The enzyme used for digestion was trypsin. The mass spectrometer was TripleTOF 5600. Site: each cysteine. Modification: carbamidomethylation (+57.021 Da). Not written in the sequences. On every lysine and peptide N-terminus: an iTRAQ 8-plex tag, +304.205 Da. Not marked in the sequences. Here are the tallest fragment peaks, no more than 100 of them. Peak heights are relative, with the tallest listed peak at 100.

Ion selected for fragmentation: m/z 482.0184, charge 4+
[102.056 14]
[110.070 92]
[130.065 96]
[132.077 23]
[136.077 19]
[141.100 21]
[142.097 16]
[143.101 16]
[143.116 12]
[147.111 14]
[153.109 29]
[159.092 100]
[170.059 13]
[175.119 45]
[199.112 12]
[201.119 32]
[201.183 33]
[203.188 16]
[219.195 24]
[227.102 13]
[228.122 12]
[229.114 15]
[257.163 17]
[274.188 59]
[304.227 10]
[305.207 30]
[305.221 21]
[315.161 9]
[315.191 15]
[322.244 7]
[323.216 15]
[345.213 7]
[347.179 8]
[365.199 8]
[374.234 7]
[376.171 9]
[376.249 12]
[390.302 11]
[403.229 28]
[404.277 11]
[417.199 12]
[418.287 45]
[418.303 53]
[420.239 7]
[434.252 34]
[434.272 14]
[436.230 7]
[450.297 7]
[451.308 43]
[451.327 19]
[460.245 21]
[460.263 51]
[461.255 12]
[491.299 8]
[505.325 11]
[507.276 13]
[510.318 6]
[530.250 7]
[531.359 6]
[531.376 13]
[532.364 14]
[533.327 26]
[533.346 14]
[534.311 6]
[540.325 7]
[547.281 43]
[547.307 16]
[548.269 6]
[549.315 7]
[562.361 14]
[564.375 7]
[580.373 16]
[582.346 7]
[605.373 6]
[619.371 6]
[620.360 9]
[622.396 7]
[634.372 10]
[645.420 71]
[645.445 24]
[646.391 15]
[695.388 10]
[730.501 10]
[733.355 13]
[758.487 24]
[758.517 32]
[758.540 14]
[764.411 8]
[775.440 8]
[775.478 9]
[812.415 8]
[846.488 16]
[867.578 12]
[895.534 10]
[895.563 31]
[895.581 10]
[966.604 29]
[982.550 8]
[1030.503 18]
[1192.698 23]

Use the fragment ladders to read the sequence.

Precursor neutral mass is 1924.044 Da (m/z 482.0184, charge state 4+).

y series, C-terminal residue first, counted from water plus a proton (19.018):
y1 175.119: +156.101 = R
y2 274.188: +99.069 = V
y3 403.229: +129.041 = E
y4 460.245: +57.016 = G
y5 547.281: +87.036 = S
y6 733.355: +186.074 = W
y 1030.503: +297.148 = a gap, left open
Gap between the last y ion and the whole peptide (MH+): 894.55 = a gap, left open

We read the b series from the N-terminus, starting from a proton (1.007):
b1 418.303: +417.296 = L/I with the terminal +304.21
b2 531.376: +113.073 = L/I
b3 645.420: +114.044 = N
b4 758.517: +113.097 = L/I
b5 895.563: +137.046 = H
b6 966.604: +71.041 = A
b8 1192.698: +226.094 = a gap, perhaps E + P

Putting the steps together: LLNLHA(226.094 Da)WSGEVR. This is not a full sequence. Mass does not tell L from I, so L stands for either.

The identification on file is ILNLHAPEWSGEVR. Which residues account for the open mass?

226.094 Da is PE, whose residues add up to 226.095.
Total: 1924.047 Da calculated, 1924.044 Da from the precursor.

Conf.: very high
Fragment matches: 102.056 is Imm-E, 110.070 is Imm-H, 159.092 is Imm-W, 175.119 is y1, 257.163 is y2-17, 274.188 is y2, 390.302 is a1, 403.229 is y3, 418.303 is b1, 436.230 is internal-NLHA, 460.245 is y4, 530.250 is y5-17, 531.376 is b2, 547.281 is y5, 645.420 is b3, 733.355 is y6, 758.517 is b4, 895.563 is b5, 966.604 is b6, 1030.503 is y9, 1192.698 is b8